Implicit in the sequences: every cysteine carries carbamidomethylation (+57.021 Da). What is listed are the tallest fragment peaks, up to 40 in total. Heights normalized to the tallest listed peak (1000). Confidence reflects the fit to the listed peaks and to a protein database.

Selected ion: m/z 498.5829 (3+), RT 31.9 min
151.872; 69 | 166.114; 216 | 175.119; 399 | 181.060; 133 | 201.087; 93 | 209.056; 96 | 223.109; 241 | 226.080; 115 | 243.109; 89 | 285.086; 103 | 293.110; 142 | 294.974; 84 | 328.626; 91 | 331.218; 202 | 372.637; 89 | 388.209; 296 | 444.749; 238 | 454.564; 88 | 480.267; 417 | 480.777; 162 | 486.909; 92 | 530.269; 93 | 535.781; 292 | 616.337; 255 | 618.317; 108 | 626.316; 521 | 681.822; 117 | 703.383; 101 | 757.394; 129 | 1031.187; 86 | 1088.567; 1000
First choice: NQYEALVETN[Deamidated]RR
Match probability: 99%
Modifications: deamidation on N10
Precursor mass error: -0.1 ppm
Matched intensity: 67%
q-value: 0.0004
Neutral mass: 1492.727 Da
Order not shown by the fragments: N1-Q2, V7-N10
Peaks accounted for: 166.114 (y2++); 175.119 (y1+); 201.087 (internal EA); 226.080 (b2-NH3+); 243.109 (b2+); 331.218 (y2+); 388.209 (y6++); 444.749 (y7++); 480.267 (y8++); 530.269 (y4-NH3+); 535.781 (y9-H2O++); 626.316 (y10++); 757.394 (y6-H2O+); 1088.567 (y9+)

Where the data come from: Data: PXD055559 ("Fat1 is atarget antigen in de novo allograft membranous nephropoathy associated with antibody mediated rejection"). Derived from Homo sapiens. Glomeruli laser-microdissected from 10 µm FFPE kidney sections, heat-extracted, trypsin-digested; nanoLC-ESI-MS/MS on Q Exactive or Orbitrap Exploris 480 with Ultimate 3000 RSLCnano, data-dependent acquisition, label-free. Experimental condition: material: kidney allograft glomeruli (laser-microdissected, FFPE). Proteins were cut into peptides with trypsin.